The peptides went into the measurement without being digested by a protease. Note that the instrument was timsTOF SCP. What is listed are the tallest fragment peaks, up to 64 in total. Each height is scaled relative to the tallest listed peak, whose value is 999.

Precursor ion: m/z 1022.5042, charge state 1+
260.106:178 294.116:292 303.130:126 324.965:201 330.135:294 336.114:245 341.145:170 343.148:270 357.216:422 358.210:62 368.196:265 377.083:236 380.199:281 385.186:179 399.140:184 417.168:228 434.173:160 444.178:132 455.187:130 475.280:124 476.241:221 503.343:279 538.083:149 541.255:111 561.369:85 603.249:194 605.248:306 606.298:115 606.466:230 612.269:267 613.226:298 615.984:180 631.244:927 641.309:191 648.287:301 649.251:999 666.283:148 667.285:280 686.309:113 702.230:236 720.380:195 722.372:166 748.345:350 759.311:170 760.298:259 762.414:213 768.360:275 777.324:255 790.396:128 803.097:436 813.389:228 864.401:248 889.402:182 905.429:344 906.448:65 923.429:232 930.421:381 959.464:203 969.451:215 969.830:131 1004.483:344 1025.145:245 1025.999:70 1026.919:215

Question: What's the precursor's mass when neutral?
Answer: 1021.497 Da; that is (m/z − 1.00728) times 1.

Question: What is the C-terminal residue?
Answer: Residue: valine (V).

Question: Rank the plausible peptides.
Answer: SQSNMTQKV [99%]

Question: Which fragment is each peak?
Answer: 303.130 is b_3, 330.135 is internal QSN, 358.210 is internal TQK, 417.168 is b_4, 434.173 is internal SNMT, 475.280 is y_4, 631.244 is b_6-H2O, 649.251 is b_6, 720.380 is y_6, 759.311 is b_7-H2O, 760.298 is b_7-NH3, 777.324 is b_7, 790.396 is y_7-NH3, 905.429 is b_8, 1004.483 is precursor-H2O

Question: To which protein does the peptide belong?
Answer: CCR4-NOT transcription complex subunit 1 (CNOT1, A5YKK6), residues 1107 to 1115.

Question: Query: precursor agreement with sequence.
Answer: Taking 1022.4935 as the calculated m/z, the error equals +10.4 ppm.

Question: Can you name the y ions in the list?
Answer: y4 and y6.